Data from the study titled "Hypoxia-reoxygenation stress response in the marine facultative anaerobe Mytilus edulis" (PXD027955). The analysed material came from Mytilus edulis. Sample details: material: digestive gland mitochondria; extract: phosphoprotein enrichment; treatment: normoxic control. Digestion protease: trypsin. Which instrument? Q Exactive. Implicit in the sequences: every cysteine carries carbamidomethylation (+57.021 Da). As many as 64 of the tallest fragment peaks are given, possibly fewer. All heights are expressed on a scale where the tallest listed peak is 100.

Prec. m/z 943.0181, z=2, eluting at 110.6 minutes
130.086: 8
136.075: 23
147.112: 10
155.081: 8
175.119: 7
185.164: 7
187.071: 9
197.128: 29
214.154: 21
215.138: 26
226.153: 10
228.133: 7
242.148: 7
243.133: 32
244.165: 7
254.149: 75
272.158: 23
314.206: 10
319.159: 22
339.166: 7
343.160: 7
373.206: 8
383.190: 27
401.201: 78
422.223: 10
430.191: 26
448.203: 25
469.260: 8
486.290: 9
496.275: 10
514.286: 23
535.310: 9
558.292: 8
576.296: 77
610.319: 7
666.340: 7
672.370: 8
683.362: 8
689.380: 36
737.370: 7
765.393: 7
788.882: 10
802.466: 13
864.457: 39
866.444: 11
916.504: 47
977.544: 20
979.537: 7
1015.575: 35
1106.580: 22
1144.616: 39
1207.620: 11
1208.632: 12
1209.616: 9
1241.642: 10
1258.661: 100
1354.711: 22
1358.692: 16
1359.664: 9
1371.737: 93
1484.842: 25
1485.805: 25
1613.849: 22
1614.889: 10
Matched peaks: 130.086 y(1)-17, 147.112 y(1), 187.071 internal-EG, 197.128 internal-TI-18, 215.138 internal-TI, 228.133 internal-LN, 243.133 internal-IE, 244.165 a(3), 254.149 b(3)-18, 272.158 b(3), 319.159 y(3), 343.160 internal-NEV, 373.206 a(4), 383.190 b(4)-18, 401.201 b(4), 430.191 y(4)-18, 448.203 y(4), 486.290 a(5), 496.275 b(5)-18, 514.286 b(5), 558.292 y(5)-18, 576.296 y(5), 689.380 y(6), 802.466 y(7), 916.504 y(8), 1015.575 y(9), 1144.616 y(10), 1241.642 y(11)-17, 1258.661 y(11), 1354.711 y(12)-17, 1371.737 y(12), 1484.842 y(13)
Candidate: GTIEILNEVNLIKEGDK
P(correct): 99%
Modifications: none
Molecular formula: C82H141N21O29
Calculated monoisotopic mass: 1884.0204 Da
Error: +0.7 ppm
Matched intensity: 71%
Bond coverage: 13 of 16
Organism: Mytilus edulis
Measured neutral mass: 1884.022 Da
Residues the ladder does not order: G1-I3, G15-D16
Another precursor seems to contribute: QIEGVTDYLTTEISTSK [z=2] - 242.148 b(2), 422.223 y(4), 535.310 y(5), 765.393 y(7), 866.444 y(8)